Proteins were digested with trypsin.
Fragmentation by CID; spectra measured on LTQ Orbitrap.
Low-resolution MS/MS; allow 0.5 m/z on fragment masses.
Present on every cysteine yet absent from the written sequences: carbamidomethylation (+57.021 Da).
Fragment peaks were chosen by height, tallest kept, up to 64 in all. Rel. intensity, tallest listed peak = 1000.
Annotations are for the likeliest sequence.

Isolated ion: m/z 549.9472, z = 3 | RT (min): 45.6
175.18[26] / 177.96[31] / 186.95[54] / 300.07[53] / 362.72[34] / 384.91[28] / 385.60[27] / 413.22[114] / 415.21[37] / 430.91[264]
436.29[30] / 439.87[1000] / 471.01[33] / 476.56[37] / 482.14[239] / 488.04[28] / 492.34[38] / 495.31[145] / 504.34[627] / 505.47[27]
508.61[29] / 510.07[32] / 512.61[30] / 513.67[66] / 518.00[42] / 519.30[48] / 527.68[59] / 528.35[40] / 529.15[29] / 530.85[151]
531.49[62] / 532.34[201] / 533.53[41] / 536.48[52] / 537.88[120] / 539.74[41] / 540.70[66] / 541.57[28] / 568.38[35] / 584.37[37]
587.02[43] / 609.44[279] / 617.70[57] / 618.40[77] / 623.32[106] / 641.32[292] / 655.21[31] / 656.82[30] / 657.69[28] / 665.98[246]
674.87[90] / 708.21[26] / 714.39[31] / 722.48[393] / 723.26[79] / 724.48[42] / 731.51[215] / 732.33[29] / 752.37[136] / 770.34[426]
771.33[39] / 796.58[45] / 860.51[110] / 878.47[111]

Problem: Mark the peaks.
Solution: y1 at 175.18, y8 at 878.47, y8++ at 439.87, y9++ at 504.34, y11++ at 618.40, y12++ at 674.87, y13++ at 731.51, b3 at 300.07, b4 at 413.22, b5 at 528.35, b6 at 641.32, b7 at 770.34, y9-H2O++ at 495.31, y11-H2O++ at 609.44, y12-H2O++ at 665.98, y13-H2O++ at 722.48, b7-H2O at 752.37, y5 or b6-H2O at 623.32, b7 isotope at 771.33

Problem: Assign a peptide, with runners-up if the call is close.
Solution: SVLIDLEPGTM(+15.99)DSVR (confident)